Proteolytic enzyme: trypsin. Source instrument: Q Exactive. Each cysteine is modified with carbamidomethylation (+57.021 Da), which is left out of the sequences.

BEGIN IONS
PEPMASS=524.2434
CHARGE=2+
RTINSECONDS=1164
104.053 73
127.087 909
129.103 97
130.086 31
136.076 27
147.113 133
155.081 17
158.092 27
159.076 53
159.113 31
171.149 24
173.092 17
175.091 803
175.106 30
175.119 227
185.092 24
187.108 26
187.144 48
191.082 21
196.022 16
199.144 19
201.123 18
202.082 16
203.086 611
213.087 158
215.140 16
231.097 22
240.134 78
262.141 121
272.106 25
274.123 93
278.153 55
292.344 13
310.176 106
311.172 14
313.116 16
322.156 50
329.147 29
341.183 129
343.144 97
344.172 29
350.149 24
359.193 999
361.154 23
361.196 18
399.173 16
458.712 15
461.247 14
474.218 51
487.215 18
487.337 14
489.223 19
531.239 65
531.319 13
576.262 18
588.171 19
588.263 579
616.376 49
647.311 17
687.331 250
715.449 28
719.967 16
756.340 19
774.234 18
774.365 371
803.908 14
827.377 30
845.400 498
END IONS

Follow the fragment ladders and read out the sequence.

The precursor has m/z 524.2434 and charge 2+, which gives a neutral mass of 1046.472 Da.

y series, reading in from the C-terminus, initial value water plus a proton (19.018):
y1 147.113: +128.095 = K
y2 262.141: +115.028 = D
y3 359.193: +97.052 = P
y4 474.218: +115.025 = D
y5 531.239: +57.021 = G
y6 588.263: +57.024 = G
y7 687.331: +99.068 = V
y8 774.365: +87.034 = S
y9 845.400: +71.035 = A
What is left from the last y ion to MH+: 202.08 = maybe A + M, or T + T; order not shown

The b-ion series, read from the N-terminus, with a start of 1.007 (one proton):
b2 203.086: +202.079 = maybe A + M, or D + S, or T + T; order not shown
b3 274.123: +71.037 = A
b4 361.154: +87.031 = S

The steps fix (202.079 Da)ASVGGDPDK, where a mass stands for residues that they leave open.

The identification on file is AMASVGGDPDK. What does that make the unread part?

- AM: calculated 202.078, observed 202.079
Its calculated mass is 1046.470 Da, and the precursor gives 1046.472.

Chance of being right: 0.99
Annotation:
104.053 → M immonium
129.103 → y1-H2O
130.086 → y1-NH3
147.113 → y1
159.076 → internal-AS
159.113 → internal-SV-CO
175.091 → a2
185.092 → internal-DP-CO
187.108 → internal-SV
203.086 → b2
213.087 → internal-DP
262.141 → y2
274.123 → b3
329.147 → internal-VGGD
341.183 → y3-H2O
343.144 → b4-H2O
344.172 → y7^2
359.193 → y3
361.154 → b4
474.218 → y4
531.239 → y5
588.263 → y6
687.331 → y7
774.365 → y8
845.400 → y9